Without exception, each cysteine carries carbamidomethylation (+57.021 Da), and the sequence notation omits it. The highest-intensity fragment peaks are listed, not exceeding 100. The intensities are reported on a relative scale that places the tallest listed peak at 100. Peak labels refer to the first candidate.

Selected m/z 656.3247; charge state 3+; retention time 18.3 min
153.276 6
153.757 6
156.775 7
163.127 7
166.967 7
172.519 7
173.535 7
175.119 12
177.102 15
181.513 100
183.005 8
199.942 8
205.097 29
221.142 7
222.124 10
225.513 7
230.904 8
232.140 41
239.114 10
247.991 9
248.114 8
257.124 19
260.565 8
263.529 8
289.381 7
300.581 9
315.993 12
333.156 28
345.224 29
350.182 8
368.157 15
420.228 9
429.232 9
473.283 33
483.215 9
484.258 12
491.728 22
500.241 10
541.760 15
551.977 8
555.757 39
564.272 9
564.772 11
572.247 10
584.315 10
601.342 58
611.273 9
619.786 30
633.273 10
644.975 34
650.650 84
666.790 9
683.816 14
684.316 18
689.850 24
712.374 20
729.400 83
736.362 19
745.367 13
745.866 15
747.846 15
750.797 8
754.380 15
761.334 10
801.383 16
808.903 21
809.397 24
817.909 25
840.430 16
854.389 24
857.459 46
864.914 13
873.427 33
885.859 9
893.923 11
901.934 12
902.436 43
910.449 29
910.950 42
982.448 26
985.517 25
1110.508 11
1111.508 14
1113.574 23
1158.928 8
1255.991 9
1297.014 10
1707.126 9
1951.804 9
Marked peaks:
175.119: y1
232.140: y2
345.224: y3
473.283: y4
601.342: y5
729.400: y6
857.459: y7
429.232: y7 2+
985.517: y8
1113.574: y9
689.850: y11 2+
817.909: y13 2+
910.449: y15 2+
205.097: b2
333.156: b3
854.389: b7
982.448: b8
491.728: b8 2+
1110.508: b9
555.757: b9 2+
619.786: b10 2+
683.816: b11 2+
747.846: b12 2+
584.315: y5-NH3
712.374: y6-NH3
840.430: y7-NH3
745.367: y12-NH3 2+
809.397: y13-NH3 2+
873.427: y14-NH3 2+
901.934: y15-NH3 2+
572.247: b5-NH3
483.215: b8-NH3 2+
611.273: b10-NH3 2+
177.102: a2
650.650: prec-NH3 3+
257.124: int(QQ)
684.316: b11 2+ 13C
745.866: y12-NH3 2+ 13C
910.950: y15 2+ 13C
1111.508: b9 13C
Peptide candidates:
  FGQQQHQQQQQQQLGR (very strong)
Mods: none; Elemental formula: C81H127N31O27; Calculated mass: 1965.9518 Da; Intensity explained: 62%; Measured neutral mass: 1965.952 Da; Residues whose order the peaks leave open: H6-Q7

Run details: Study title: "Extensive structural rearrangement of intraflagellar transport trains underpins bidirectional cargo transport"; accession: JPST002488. The material is from Chlamydomonas reinhardtii. Experimental condition: strain: CC-4422 (dhc1b-3, mt+); genotype: dhc1b-3 temperature-sensitive dynein-2 heavy chain mutant; material: cilia; treatment: 34 °C for 10 hours, in situ DSSO cross-linking; medium: Tris-acetate-phosphate (TAP); extract: DSSO cross-linked peptides, size exclusion chromatography fraction; fraction: SEC B12. Enzyme: trypsin. The data come from Orbitrap Eclipse.